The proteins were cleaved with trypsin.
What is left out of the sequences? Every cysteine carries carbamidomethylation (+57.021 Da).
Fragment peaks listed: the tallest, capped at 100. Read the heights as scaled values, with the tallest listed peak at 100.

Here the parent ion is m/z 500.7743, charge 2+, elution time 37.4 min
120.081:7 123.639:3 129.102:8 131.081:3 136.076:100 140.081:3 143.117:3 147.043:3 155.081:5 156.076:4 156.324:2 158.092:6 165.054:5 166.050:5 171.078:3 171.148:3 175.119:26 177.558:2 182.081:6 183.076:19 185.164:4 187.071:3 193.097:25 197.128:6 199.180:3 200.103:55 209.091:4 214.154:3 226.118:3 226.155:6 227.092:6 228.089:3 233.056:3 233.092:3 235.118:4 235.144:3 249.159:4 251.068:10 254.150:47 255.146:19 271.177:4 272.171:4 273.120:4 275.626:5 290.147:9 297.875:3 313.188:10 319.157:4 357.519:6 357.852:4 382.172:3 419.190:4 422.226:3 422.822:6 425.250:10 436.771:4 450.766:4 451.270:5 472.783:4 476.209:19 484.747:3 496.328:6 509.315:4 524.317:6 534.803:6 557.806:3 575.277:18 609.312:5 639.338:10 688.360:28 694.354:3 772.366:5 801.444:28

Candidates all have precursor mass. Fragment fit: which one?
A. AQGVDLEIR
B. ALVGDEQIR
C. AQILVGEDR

Option: C; peptide: AQILVGEDR. Matched ions (b and y): 3 for A, 1 for B and 9 for C.

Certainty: 0.99
Assignments: {"200.103": "b2", "688.360": "y6", "801.444": "y7", "175.119": "y1", "476.209": "y4", "183.076": "b2-NH3", "575.277": "y5", "313.188": "b3", "290.147": "y2", "158.092": "y1-NH3", "419.190": "y3", "273.120": "y2-NH3"}